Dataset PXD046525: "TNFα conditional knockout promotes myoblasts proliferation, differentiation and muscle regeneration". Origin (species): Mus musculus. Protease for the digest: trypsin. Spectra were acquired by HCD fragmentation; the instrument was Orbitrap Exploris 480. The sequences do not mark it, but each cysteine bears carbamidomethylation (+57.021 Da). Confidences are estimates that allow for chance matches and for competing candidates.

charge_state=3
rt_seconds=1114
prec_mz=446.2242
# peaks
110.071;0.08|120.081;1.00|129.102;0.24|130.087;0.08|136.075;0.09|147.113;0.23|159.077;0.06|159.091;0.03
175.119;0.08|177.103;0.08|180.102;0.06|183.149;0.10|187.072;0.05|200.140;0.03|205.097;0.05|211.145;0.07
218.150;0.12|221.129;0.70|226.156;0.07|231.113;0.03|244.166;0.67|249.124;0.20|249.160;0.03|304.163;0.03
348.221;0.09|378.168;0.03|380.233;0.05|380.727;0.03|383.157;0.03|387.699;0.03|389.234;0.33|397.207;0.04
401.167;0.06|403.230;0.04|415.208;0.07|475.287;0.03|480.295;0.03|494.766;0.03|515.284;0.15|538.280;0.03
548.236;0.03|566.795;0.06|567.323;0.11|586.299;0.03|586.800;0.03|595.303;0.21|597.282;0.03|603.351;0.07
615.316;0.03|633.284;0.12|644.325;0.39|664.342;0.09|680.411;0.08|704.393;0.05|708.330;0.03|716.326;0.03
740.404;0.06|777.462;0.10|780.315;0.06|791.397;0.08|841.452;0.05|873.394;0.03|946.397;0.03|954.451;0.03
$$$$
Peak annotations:
120.081 → F immonium
129.102 → y1-H2O
147.113 → y1
595.303 → y12++
218.150 → y2
110.071 → H immonium
177.103 → a2
130.087 → y1-NH3
603.351 → y6
566.795 → y11++
740.404 → y7
841.452 → y8
205.097 → b2
397.207 → y12+++
538.280 → y10++
200.140 → y2-H2O
475.287 → y5
586.800 → y12-H2O++ iso1
586.299 → y12-H2O++
494.766 → y9++
Top hit: FGGSFTHQASVAK, probability 90%
Modified residues: none | Elemental formula: C60H89N17O18 | Intensity explained: 36% | Backbone bonds with an ion: 10 of 12 | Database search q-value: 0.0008 | Measured neutral mass: 1335.651 Da | Order taken from the database: A9-V11